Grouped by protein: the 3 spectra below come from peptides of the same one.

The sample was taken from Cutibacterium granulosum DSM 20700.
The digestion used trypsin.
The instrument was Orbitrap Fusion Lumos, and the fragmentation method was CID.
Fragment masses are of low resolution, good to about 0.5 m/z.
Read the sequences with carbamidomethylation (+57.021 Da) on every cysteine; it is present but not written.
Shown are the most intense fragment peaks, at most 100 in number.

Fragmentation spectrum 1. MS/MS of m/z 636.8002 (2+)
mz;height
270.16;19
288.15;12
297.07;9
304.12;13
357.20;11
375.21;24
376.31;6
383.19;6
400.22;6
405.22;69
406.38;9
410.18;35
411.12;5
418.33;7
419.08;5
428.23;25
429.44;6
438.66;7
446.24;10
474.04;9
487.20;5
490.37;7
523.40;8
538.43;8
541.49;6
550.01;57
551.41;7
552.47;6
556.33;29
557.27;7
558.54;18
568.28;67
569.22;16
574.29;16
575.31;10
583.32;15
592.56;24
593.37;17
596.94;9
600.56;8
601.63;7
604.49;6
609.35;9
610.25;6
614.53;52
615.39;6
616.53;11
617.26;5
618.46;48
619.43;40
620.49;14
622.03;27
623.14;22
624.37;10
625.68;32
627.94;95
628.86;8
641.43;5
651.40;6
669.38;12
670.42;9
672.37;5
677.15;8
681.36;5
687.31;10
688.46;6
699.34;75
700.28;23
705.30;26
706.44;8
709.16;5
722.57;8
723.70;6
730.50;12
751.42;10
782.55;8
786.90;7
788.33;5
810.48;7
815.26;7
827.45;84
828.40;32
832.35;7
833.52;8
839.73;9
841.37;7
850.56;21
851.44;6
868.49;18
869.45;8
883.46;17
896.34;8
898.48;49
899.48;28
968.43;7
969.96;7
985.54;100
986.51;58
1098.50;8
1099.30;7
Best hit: SSISAQMYTER
Conf.: confident
Alternative assignments: none close
Fragment ions: {"270.16": "b3-H2O", "288.15": "b3", "304.12": "y2", "357.20": "b4-H2O", "375.21": "b4", "376.31": "b4 isotope", "405.22": "y3", "406.38": "y3 isotope", "428.23": "b5-H2O", "446.24": "b5", "550.01": "y9^2", "556.33": "b6-H2O", "568.28": "y4", "569.22": "y4 isotope", "574.29": "b6", "627.94": "precursor-H2O^2", "681.36": "y5-H2O", "687.31": "b7-H2O", "699.34": "y5", "700.28": "y5 isotope", "705.30": "b7", "706.44": "b7 isotope", "827.45": "y6", "828.40": "y6 isotope", "868.49": "b8", "869.45": "b8 isotope", "898.48": "y7", "899.48": "y7 isotope", "968.43": "y8-NH3", "985.54": "y8", "986.51": "y8 isotope", "1098.50": "b10 or y9"}

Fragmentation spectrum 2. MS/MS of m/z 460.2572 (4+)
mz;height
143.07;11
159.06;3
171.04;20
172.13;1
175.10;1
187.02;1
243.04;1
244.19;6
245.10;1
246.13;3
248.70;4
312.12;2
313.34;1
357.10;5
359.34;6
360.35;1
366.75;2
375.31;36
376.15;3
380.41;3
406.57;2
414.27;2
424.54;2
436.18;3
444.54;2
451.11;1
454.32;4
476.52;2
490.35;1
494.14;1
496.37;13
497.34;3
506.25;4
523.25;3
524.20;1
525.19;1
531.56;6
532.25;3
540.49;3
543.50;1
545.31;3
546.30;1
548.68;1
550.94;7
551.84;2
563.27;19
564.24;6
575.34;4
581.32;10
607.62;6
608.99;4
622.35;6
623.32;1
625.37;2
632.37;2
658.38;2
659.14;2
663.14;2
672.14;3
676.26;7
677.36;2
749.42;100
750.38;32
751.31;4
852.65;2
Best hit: PPGTGIVHQVNLEHLAR
Conf.: confident
Alternative assignments: none close
Fragment ions: {"246.13": "y2", "359.34": "y3", "360.35": "y3 isotope", "380.41": "b8^2", "496.37": "y4", "497.34": "y4 isotope", "523.25": "b6", "524.20": "b6 isotope", "540.49": "y9^2", "550.94": "b11^2", "581.32": "y16^3", "608.99": "y10^2", "622.35": "b7", "623.32": "b7 isotope", "672.14": "b13^2"}

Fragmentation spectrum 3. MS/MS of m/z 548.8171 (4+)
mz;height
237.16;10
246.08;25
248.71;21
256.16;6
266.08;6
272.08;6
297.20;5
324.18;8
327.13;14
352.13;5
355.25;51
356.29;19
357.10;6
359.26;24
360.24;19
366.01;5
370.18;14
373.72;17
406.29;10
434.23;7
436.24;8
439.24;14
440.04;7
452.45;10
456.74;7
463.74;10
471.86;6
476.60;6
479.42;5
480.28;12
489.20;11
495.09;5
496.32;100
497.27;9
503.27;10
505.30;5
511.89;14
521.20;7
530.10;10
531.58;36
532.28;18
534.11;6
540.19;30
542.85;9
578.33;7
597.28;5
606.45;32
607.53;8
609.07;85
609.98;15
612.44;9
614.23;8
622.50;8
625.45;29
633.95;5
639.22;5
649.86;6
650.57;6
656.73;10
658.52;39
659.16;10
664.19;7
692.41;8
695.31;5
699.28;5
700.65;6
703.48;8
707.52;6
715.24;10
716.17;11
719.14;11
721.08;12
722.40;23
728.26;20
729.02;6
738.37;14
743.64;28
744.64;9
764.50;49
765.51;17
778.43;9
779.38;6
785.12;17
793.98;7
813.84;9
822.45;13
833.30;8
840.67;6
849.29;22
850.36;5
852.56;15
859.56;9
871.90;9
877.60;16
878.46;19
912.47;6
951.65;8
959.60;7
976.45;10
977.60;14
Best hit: RVVPPGTGIVHQVNLEHLAR
Conf.: confident
Alternative assignments: none close
Fragment ions: {"246.08": "y2", "248.71": "y4^2", "256.16": "b2", "355.25": "b3", "359.26": "y3", "452.45": "b4", "496.32": "y4", "497.27": "y4 isotope", "606.45": "b6", "607.53": "b6 isotope", "609.07": "y10^2", "625.45": "y5", "658.52": "y11^2", "707.52": "b7", "715.24": "y12^2", "719.14": "b14-H2O^2", "728.26": "b14^2", "738.37": "y6", "743.64": "y13^2", "764.50": "b8", "765.51": "b8 isotope", "793.98": "y14^2", "822.45": "y15^2", "849.29": "b16^2", "852.56": "y7", "859.56": "b9-H2O", "877.60": "b9", "951.65": "y8"}

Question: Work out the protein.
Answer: Aconitate hydratase (acnA, U1GJL3).

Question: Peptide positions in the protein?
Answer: RVVPPGTGIVHQVNLEHLAR (166-185), PPGTGIVHQVNLEHLAR (169-185), SSISAQMYTER (593-603).

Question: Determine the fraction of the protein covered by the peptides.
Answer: Of 888 residues, they cover 31 (3%).